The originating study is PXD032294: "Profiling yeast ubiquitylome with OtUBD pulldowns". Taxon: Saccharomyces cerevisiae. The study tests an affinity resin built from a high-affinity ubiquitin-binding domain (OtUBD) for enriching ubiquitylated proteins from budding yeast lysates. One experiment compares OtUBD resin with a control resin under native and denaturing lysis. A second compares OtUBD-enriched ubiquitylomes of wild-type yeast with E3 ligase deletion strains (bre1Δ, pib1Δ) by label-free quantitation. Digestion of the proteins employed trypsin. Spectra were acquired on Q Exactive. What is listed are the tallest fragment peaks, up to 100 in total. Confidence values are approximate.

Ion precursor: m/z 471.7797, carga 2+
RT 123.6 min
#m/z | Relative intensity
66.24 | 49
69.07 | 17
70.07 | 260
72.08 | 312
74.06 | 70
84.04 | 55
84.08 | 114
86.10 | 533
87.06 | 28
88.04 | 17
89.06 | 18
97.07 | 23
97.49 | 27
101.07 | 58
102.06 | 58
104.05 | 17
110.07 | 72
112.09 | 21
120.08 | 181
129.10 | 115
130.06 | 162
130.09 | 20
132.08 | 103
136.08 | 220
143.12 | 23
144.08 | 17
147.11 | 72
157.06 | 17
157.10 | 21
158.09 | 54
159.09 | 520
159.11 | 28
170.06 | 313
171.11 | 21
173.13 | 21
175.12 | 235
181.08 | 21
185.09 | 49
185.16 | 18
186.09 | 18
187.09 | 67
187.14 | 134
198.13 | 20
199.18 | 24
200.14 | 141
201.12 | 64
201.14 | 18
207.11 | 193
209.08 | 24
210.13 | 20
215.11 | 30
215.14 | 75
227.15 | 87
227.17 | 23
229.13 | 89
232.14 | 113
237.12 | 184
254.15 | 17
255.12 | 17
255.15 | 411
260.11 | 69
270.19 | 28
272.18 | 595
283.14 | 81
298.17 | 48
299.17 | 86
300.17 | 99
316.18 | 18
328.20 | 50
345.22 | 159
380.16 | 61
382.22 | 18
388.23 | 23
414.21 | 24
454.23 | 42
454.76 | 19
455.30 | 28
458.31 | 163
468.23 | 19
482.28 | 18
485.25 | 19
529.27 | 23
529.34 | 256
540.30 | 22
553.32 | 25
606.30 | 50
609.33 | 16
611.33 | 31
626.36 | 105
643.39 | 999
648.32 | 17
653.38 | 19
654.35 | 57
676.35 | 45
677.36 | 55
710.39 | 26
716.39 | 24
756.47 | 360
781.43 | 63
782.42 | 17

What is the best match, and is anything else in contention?
WLNALLGR
Posterior probability: 99%

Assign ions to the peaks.
immonium L/I 86.10, immonium N 87.06, immonium R-NH3 112.09, internal LG-CO 143.12, y1-NH3+ 158.09, immonium W 159.09, internal LG 171.11, y1+ 175.12, internal NA 186.09, internal LL-CO 199.18, y2-NH3+ 215.11, internal LL 227.17, y2+ 232.14, a2+ 272.18, internal LNA 299.17, b2+ 300.17, y3-NH3+ 328.20, y3+ 345.22, b3+ 414.21, y4+ 458.31, b4-NH3+ 468.23, b4+ 485.25, y5+ 529.34, y6-NH3+ 626.36, y6+ 643.39, y7+ 756.47